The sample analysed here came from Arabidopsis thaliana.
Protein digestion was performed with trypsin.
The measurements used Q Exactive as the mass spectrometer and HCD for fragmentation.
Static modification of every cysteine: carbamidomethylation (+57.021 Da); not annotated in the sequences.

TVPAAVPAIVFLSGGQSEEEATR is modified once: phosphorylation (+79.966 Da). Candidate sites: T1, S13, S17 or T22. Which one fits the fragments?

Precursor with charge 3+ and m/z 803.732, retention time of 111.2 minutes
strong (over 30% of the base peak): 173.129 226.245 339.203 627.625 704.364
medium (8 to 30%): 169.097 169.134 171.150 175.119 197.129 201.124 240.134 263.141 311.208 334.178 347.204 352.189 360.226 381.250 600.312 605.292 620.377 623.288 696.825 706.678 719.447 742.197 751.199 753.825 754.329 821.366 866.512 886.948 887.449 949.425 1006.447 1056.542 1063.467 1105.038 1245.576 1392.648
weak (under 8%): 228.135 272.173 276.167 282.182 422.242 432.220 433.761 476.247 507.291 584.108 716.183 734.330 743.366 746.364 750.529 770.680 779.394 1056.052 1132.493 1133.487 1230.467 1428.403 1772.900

S13 is the modified position, so the peptide reads TVPAAVPAIVFLS[Phospho]GGQSEEEATR. y7 at 821.366, y8 at 949.425 and y10 at 1063.467: consistent with S13, not with S17. Modification at S13 explains y3 at 347.204, y7 at 821.366 and y10 at 1063.467; modification at T22 does not. Checked against b2 at 201.124, y21 2+ at 1105.038 and y11 at 1230.467: S13 fits, no fit for T1.

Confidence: 99%
Fragment assignments: a2 = 173.129; y1 = 175.119; b2 = 201.124; internal-PAA = 240.134; y2 = 276.167; internal-PAI = 282.182; internal-VPAA = 339.203; y3 = 347.204; internal-IVF = 360.226; internal-VPAI = 381.250; b5-H2O = 422.242; y4 = 476.247; internal-PAAVPA = 507.291; y5 = 605.292; y12-H3PO4 2+ = 623.288; y13-H3PO4 2+ = 696.825; y6 = 734.330; y14-H3PO4 2+ = 746.364; y7 = 821.366; y17-H3PO4 2+ = 886.948; y17-H3PO4 2+ isotope = 887.449; y8 = 949.425; y9 = 1006.447; y21-H3PO4 2+ = 1056.052; y10 = 1063.467; y21 2+ = 1105.038; y11-H3PO4 = 1132.493; y11 = 1230.467; y12-H3PO4 = 1245.576; y13-H3PO4 = 1392.648; y17-H3PO4 = 1772.900